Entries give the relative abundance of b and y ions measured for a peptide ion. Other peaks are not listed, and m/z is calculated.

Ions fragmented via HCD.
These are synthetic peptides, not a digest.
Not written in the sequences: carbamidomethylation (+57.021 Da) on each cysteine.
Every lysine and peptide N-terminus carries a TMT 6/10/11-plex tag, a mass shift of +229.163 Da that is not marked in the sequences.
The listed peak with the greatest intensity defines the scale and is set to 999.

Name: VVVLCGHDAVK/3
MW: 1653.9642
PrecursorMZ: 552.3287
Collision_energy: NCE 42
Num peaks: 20
329.239 470 b1
376.276 759 y1
399.737 120 y5^2+
428.307 879 b2
475.344 360 y2
497.789 80 b7^2+
508.263 30 y7^2+
527.375 999 b3
546.381 599 y3
555.302 360 b8^2+
564.805 20 y8^2+
590.821 60 b9^2+
640.460 390 b4
661.408 470 y4
798.467 40 y5
800.490 150 b5
855.489 50 y6
857.512 190 b6
1015.519 30 y7
1128.603 10 y8

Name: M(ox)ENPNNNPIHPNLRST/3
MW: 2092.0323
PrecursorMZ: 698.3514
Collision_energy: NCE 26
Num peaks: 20
344.193 20 y6^2+
412.722 300 y7^2+
506.248 50 b2
517.791 340 y9^2+
574.812 120 y10^2+
620.291 310 b3
631.834 70 y11^2+
687.378 999 y6
703.838 569 b10^2+
737.381 70 y13^2+
794.403 20 y14^2+
824.437 559 y7
831.387 50 b5
865.928 30 b13^2+
937.521 80 y8
945.430 50 b6
1034.574 250 y9
1059.473 250 b7
1148.617 50 y10
1269.609 120 b9

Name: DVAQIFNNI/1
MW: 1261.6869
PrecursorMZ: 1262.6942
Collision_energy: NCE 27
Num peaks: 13
345.197 90 b1
360.188 10 y3
444.266 180 b2
507.256 30 y4
515.303 280 b3
620.340 20 y5
643.361 729 b4
748.399 30 y6
756.445 999 b5
819.436 20 y7
903.514 500 b6
1017.557 340 b7
1131.600 330 b8

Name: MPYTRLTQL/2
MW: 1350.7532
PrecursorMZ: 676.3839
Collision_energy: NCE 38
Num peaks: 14
132.102 20 y1
260.160 40 y2
361.208 799 y3
439.741 180 b5^2+
458.263 30 b2
496.283 40 y8^2+
546.807 50 b7^2+
621.327 190 b3
630.393 20 y5
722.374 80 b4
731.441 30 y6
878.476 200 b5
894.504 50 y7
991.557 999 y8

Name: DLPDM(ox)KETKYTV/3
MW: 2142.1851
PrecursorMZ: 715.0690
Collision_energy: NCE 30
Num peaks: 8
345.197 777 b1
458.281 444 b2
663.905 111 y7^2+
670.361 999 b4
737.423 555 y8^2+
840.503 111 y5
843.463 111 y10^2+
963.036 444 b10^2+

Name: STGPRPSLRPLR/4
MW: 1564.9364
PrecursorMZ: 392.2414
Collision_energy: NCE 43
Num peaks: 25
175.119 999 y1
193.132 80 y3^2+
271.182 130 y4^2+
288.203 260 y2
317.202 440 b1
327.724 50 y5^2+
364.565 20 y9^3+
364.716 280 b5^2+
371.240 140 y6^2+
383.572 30 y10^3+
385.256 779 y3
394.570 40 b9^3+
413.243 50 b6^2+
417.254 50 y11^3+
418.250 390 b2
419.767 659 y7^2+
426.921 20 b10^3+
456.759 200 b7^2+
475.271 639 b3
513.301 40 b8^2+
572.324 20 b4
591.351 20 b9^2+
625.378 10 y11^2+
741.473 10 y6
838.526 30 y7

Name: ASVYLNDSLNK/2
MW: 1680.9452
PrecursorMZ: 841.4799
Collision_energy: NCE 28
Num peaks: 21
301.207 589 b1
376.276 450 y1
388.239 480 b2
487.308 769 b3
490.319 380 y2
598.330 20 y8^2+
603.403 120 y3
650.371 529 b4
690.435 999 y4
763.455 340 b5
805.462 160 y5
877.498 100 b6
919.505 260 y6
992.525 440 b7
1032.589 190 y7
1079.557 50 b8
1192.641 50 b9
1195.652 210 y8
1294.720 40 y9
1306.684 40 b10
1381.752 60 y10